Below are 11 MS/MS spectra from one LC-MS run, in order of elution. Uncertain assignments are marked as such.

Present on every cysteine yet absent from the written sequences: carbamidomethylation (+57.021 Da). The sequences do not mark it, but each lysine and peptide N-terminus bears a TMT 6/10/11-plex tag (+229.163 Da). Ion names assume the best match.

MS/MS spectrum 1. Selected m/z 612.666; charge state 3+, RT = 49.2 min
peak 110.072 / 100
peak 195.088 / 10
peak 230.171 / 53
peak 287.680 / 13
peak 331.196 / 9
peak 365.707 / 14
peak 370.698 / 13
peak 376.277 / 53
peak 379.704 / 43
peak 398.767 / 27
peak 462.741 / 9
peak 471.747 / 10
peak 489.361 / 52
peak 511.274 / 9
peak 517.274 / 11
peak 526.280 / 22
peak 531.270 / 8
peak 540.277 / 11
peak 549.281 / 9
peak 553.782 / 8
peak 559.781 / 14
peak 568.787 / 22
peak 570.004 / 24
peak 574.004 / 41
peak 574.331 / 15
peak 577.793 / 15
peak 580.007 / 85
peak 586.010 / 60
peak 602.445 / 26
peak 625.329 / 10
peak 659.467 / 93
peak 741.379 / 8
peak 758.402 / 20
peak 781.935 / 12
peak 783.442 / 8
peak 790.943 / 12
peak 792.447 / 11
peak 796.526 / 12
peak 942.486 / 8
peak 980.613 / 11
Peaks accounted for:
* 376.277 = y1
* 489.361 = y2
* 602.445 = y3
* 659.467 = y4
* 796.526 = y5
* 398.767 = y5 2+
* 980.613 = y7
* 758.402 = b5-H3PO4
* 379.704 = b5-H3PO4 2+
* 942.486 = b7-H3PO4
* 471.747 = b7-H3PO4 2+
* 540.277 = b8-H3PO4 2+
* 568.787 = b9-H3PO4 2+
* 625.329 = b10-H3PO4 2+
* 580.007 = prec-H3PO4 3+
* 195.088 = internal HG
* 110.072 = H immonium
* 230.171 = tag ion
Proposed peptide: SRESS[+79.9663]PSHGLLK, probability 75% or S[+79.9663]RESSPSHGLLK, probability 15% or SRES[+79.9663]SPSHGLLK, probability 5%
Measured neutral mass: 1834.976 Da

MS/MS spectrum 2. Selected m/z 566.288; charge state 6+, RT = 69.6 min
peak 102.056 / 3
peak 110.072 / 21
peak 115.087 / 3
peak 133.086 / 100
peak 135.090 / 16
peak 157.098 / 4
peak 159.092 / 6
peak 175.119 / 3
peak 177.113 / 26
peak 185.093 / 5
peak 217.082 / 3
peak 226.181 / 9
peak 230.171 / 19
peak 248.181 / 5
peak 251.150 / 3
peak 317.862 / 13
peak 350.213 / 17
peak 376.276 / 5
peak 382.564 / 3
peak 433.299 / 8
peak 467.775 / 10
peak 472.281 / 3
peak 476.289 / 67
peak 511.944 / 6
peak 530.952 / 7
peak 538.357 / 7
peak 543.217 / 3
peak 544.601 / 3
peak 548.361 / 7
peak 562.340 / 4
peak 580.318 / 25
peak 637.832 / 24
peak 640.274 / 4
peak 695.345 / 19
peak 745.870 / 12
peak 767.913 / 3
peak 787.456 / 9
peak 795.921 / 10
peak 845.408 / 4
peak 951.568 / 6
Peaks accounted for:
* 376.276 = y1
* 433.299 = y2
* 562.340 = y3
* 787.456 = y5
* 472.281 = y6 2+
* 580.318 = y8 2+
* 637.832 = y9 2+
* 695.345 = y10 2+
* 745.870 = y11 2+
* 544.601 = b12 3+
* 951.568 = b7-H3PO4
* 476.289 = b7-H3PO4 2+
* 795.921 = b13-H3PO4 2+
* 543.217 = internal PWSDG
* 640.274 = internal PPWSDG
* 102.056 = E immonium
* 159.092 = W immonium
* 230.171 = tag ion
Proposed peptide: RAPTRGT[+79.9663]PPWSDGLTTDDSERPQEGK, probability 80% or RAPT[+79.9663]RGTPPWSDGLTTDDSERPQEGK, probability 5%
Measured neutral mass: 3391.684 Da

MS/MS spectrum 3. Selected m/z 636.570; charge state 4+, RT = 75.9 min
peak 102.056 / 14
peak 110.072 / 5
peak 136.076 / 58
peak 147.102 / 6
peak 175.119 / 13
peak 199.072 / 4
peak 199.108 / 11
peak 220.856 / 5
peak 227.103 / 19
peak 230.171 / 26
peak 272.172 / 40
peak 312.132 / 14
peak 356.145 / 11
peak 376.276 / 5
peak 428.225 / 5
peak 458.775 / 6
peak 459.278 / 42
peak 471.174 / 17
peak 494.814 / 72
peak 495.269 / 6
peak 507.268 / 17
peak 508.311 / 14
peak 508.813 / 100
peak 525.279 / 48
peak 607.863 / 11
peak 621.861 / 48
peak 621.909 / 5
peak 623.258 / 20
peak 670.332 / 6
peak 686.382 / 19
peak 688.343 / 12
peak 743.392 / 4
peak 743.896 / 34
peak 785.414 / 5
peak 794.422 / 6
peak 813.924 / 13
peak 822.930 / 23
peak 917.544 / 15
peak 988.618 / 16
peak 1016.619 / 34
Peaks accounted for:
* 175.119 = y1
* 272.172 = y2
* 623.258 = y5
* 312.132 = y5 2+
* 917.544 = b5
* 459.278 = b5 2+
* 1016.619 = b6
* 508.813 = b6 2+
* 621.861 = b8 2+
* 686.382 = b9 2+
* 743.896 = b10 2+
* 794.422 = b11 2+
* 822.930 = b12 2+
* 428.225 = y4-H3PO4
* 525.279 = y5-H3PO4
* 688.343 = y6-H3PO4
* 785.414 = b11-H2O 2+
* 813.924 = b12-H2O 2+
* 988.618 = a6
* 199.108 = internal PE-CO
* 227.103 = internal PE
* 356.145 = internal PEE
* 471.174 = internal PEED
* 102.056 = E immonium
* 136.076 = Y immonium
* 230.171 = tag ion
Proposed peptide: KGESGVPEEDTGLYPSS[+79.9663]PR, probability 90% or KGESGVPEEDTGLYPS[+79.9663]SPR, probability 10%
Measured neutral mass: 2542.251 Da

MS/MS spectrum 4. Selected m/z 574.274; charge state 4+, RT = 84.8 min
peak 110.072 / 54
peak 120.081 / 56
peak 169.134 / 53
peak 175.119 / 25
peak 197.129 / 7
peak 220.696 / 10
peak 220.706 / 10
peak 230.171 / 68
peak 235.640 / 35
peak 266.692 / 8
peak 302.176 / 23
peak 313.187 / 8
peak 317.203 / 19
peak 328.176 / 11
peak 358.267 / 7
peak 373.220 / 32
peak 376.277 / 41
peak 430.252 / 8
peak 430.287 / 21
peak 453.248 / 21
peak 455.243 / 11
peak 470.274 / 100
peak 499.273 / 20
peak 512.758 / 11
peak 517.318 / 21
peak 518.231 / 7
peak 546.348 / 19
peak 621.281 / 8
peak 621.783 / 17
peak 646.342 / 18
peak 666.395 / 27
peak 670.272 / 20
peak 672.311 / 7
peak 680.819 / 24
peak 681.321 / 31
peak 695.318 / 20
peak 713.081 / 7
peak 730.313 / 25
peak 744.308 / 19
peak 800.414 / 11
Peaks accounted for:
* 175.119 = y1
* 373.220 = y3
* 470.274 = y4
* 235.640 = y4 2+
* 666.395 = y6
* 430.252 = b2
* 518.231 = b7 2+
* 670.272 = b10 2+
* 453.248 = y4-NH3
* 499.273 = b3-H3PO4
* 646.342 = b4-H3PO4
* 800.414 = b6-H3PO4
* 512.758 = b8-H3PO4 2+
* 621.281 = b10-H3PO4 2+
* 169.134 = internal PV-CO
* 197.129 = internal PV
* 110.072 = H immonium
* 120.081 = F immonium
* 230.171 = tag ion
Proposed peptide: AES[+79.9663]FPGHSCGFAAPVPPTR, probability 99%
Measured neutral mass: 2293.067 Da

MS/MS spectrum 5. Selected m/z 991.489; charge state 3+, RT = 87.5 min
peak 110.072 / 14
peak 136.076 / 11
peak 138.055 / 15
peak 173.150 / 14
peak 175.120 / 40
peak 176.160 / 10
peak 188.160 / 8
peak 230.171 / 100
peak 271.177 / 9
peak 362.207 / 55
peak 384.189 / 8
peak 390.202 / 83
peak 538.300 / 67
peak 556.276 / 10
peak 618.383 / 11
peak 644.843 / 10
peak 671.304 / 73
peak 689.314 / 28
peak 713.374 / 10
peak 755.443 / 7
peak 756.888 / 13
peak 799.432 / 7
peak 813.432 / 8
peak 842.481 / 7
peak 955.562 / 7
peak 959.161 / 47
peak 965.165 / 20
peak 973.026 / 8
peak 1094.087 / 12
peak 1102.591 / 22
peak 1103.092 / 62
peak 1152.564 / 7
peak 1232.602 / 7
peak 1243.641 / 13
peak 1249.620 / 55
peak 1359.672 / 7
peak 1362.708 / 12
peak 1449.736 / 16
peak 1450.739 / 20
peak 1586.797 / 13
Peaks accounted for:
* 175.120 = y1
* 538.300 = y4
* 384.189 = y6 2+
* 1152.564 = y10
* 1249.620 = y11
* 1362.708 = y12
* 1449.736 = y13
* 1586.797 = y14
* 1102.591 = y17 2+
* 390.202 = b1
* 271.177 = y2-NH3
* 1232.602 = y11-NH3
* 1094.087 = y17-NH3 2+
* 556.276 = b3-H3PO4
* 671.304 = b4-H3PO4
* 644.843 = b7-H3PO4 2+
* 713.374 = b8-H3PO4 2+
* 756.888 = b9-H3PO4 2+
* 813.432 = b10-H3PO4 2+
* 362.207 = a1
* 618.383 = internal PYK
* 755.443 = internal PYKH
* 842.481 = internal PYKHS
* 955.562 = internal PYKHSL
* 110.072 = H immonium
* 136.076 = Y immonium
* 230.171 = tag ion
* 1450.739 = y13 iso1
Proposed peptide: CPS[+79.9663]DPYKHSLPSQAVNDSYLR, probability 99%
Measured neutral mass: 2971.445 Da

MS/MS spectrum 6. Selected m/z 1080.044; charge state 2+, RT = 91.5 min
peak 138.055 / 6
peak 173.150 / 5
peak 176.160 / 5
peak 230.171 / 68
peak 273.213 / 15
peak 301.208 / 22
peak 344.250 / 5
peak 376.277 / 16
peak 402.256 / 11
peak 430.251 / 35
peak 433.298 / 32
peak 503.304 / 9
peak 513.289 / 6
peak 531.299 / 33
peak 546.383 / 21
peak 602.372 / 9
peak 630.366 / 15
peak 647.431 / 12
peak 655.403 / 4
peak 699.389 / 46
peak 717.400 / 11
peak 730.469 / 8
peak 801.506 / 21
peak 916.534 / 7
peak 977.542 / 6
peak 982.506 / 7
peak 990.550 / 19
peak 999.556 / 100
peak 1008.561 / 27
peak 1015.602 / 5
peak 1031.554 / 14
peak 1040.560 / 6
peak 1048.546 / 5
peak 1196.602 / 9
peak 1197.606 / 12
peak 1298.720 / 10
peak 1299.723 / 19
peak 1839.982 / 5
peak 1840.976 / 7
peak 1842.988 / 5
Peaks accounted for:
* 376.277 = y1
* 433.298 = y2
* 546.383 = y3
* 647.431 = y4
* 301.208 = b1
* 430.251 = b2
* 531.299 = b3
* 630.366 = b4
* 730.469 = y5-CH4SO
* 801.506 = y6-CH4SO
* 916.534 = y7-CH4SO
* 1015.602 = y8-CH4SO
* 1298.720 = y11-CH4SO
* 513.289 = b3-H2O
* 699.389 = b5-H3PO4
* 982.506 = b8-H3PO4
* 1196.602 = b10-H3PO4
* 273.213 = a1
* 402.256 = a2
* 503.304 = a3
* 602.372 = a4
* 230.171 = tag ion
* 1197.606 = b10-H3PO4 iso1
Proposed peptide: AETVS[+79.9663]PGEVDAM[+15.9949]TLGK, probability 99%
Measured neutral mass: 2158.073 Da

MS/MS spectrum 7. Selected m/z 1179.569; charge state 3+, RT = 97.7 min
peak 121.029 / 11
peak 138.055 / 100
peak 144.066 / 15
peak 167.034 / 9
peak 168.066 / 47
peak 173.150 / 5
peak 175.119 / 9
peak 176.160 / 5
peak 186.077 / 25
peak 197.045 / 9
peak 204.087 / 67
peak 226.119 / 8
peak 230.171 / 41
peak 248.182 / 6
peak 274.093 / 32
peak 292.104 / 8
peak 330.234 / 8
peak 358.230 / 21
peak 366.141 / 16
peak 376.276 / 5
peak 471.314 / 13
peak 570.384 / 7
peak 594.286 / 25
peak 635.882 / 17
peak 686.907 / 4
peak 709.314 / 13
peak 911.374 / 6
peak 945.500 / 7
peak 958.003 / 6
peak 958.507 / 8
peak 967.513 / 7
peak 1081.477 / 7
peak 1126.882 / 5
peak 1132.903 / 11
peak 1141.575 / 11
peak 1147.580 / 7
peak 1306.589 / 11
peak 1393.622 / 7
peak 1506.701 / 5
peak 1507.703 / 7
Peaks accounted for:
* 175.119 = y1
* 594.286 = y6
* 709.314 = y7
* 911.374 = y9
* 1081.477 = y11
* 1306.589 = y13
* 1393.622 = y14
* 1506.701 = y15
* 358.230 = b1
* 471.314 = b2
* 570.384 = b3
* 635.882 = b7 2+
* 330.234 = a1
* 230.171 = tag ion
* 1507.703 = y15 iso1
Proposed peptide: QLVNNKDTTS[+79.9663]FEDISPQGISDDSSTGSR, probability 40% or QLVNNKDTT[+79.9663]SFEDISPQGISDDSSTGSR, probability 25% or QLVNNKDT[+79.9663]TSFEDISPQGISDDSSTGSR, probability 20% or something else, probability 15%
Measured neutral mass: 3535.685 Da

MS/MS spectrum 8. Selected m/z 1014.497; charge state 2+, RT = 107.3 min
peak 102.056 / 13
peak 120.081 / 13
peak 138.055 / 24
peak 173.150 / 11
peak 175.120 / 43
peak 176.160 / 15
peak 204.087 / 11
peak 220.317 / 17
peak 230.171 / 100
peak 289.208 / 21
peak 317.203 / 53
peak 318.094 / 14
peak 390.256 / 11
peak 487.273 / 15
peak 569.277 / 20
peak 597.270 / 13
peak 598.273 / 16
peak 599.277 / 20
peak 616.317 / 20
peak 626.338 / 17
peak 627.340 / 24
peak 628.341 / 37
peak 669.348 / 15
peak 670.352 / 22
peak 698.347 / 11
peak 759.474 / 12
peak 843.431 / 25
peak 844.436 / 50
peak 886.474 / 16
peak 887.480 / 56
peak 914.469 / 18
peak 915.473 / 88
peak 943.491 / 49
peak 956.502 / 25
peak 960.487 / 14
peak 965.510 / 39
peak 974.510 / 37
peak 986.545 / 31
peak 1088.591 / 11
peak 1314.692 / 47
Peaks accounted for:
* 175.120 = y1
* 759.474 = y7
* 1088.591 = y10
* 1314.692 = y12
* 317.203 = b1
* 487.273 = b3-H3PO4
* 616.317 = b4-H3PO4
* 289.208 = a1
* 390.256 = a2
* 965.510 = prec-H3PO4 2+
* 102.056 = E immonium
* 230.171 = tag ion
Proposed peptide: STS[+79.9663]EPEEAELSLSLAR, probability 70% or ST[+79.9663]SEPEEAELSLSLAR, probability 15% or something else, probability 15%
Measured neutral mass: 2026.979 Da

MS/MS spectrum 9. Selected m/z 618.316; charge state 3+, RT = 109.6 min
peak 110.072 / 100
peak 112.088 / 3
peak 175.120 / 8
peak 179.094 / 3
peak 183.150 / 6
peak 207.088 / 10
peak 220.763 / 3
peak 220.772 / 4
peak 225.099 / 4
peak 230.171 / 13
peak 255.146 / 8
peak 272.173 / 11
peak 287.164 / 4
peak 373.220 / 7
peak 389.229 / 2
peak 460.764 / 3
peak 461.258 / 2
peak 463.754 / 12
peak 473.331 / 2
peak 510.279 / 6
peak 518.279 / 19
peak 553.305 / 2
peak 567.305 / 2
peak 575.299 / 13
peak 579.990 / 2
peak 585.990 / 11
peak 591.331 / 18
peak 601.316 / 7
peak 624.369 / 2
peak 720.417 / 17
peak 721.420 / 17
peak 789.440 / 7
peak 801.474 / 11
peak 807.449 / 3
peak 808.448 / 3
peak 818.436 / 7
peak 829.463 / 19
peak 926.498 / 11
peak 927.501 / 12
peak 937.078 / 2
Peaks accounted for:
* 175.120 = y1
* 272.173 = y2
* 373.220 = y3
* 510.279 = y4
* 720.417 = y6
* 461.258 = b3
* 518.279 = b4
* 829.463 = b7
* 255.146 = y2-NH3
* 789.440 = y7-H3PO4
* 926.498 = y8-H3PO4
* 463.754 = y8-H3PO4 2+
* 601.316 = b5-H2O
* 801.474 = a7
* 110.072 = H immonium
* 112.088 = R-NH3 immonium
* 230.171 = tag ion
* 927.501 = y8-H3PO4 iso1
Proposed peptide: SSGGTPLHS[+79.9663]PLHTPR, probability 99%
Measured neutral mass: 1851.926 Da

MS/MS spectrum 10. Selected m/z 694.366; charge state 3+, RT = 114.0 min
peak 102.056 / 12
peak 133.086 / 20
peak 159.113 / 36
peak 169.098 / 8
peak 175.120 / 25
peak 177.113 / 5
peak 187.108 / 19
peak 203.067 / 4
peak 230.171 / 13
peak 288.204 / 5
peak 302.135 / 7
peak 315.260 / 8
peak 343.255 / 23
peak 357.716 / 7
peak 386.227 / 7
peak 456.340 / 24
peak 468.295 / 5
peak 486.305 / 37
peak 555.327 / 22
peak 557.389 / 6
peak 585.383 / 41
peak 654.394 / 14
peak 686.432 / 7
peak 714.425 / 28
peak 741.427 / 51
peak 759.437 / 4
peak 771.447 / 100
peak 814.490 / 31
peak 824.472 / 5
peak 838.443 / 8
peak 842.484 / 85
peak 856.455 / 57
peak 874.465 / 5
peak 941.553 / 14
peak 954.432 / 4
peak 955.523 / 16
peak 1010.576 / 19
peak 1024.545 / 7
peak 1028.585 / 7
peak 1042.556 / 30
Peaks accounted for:
* 175.120 = y1
* 288.204 = y2
* 486.305 = y4
* 954.432 = y8
* 343.255 = b1
* 456.340 = b2
* 585.383 = b3
* 714.425 = b4
* 771.447 = b5
* 842.484 = b6
* 941.553 = b7
* 1028.585 = b8
* 468.295 = y4-H2O
* 555.327 = y5-H3PO4
* 654.394 = y6-H3PO4
* 741.427 = y7-H3PO4
* 856.455 = y8-H3PO4
* 955.523 = y9-H3PO4
* 1042.556 = y10-H3PO4
* 824.472 = b6-H2O
* 1010.576 = b8-H2O
* 315.260 = a1
* 557.389 = a3
* 686.432 = a4
* 814.490 = a6
* 159.113 = internal VS-CO
* 169.098 = internal VS-H2O
* 187.108 = internal VS
* 203.067 = internal DS
* 302.135 = internal SVD
* 102.056 = E immonium
* 230.171 = tag ion
Proposed peptide: LLEEGAVSVDSVS[+79.9663]PTLR, probability 98%
Measured neutral mass: 2080.076 Da

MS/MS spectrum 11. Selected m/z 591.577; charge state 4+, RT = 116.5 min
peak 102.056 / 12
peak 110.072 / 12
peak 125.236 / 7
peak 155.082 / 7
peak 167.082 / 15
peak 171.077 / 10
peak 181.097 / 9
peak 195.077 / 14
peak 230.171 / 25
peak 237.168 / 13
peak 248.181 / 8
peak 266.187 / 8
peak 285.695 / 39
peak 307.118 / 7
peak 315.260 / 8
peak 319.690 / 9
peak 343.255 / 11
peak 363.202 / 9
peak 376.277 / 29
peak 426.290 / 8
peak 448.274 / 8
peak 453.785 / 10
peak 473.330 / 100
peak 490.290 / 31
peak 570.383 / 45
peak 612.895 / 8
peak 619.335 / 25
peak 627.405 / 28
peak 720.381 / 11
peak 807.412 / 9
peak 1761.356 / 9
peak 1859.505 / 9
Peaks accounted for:
* 376.277 = y1
* 473.330 = y2
* 237.168 = y2 2+
* 570.383 = y3
* 285.695 = y3 2+
* 627.405 = y4
* 343.255 = b1
* 490.290 = b2
* 619.335 = b3
* 720.381 = b4
* 807.412 = b5
* 453.785 = y7-H3PO4 2+
* 426.290 = b2-CH4SO
* 315.260 = a1
* 155.082 = internal PG
* 102.056 = E immonium
* 230.171 = tag ion
Proposed peptide: IM[+15.9949]ETSPTLLQIS[+79.9663]PGPPK, probability 95%
Measured neutral mass: 2362.279 Da

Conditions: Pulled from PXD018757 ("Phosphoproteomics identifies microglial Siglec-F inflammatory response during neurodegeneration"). Material from Mus musculus was analysed. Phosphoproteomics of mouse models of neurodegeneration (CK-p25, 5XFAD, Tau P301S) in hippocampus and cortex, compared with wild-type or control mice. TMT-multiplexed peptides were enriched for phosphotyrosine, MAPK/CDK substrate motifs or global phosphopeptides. Conditions of this sample: method: TMT labelled, phosphopeptide enrichment, LC-MS/MS. The proteins had been digested by trypsin. Method used for fragmentation: HCD.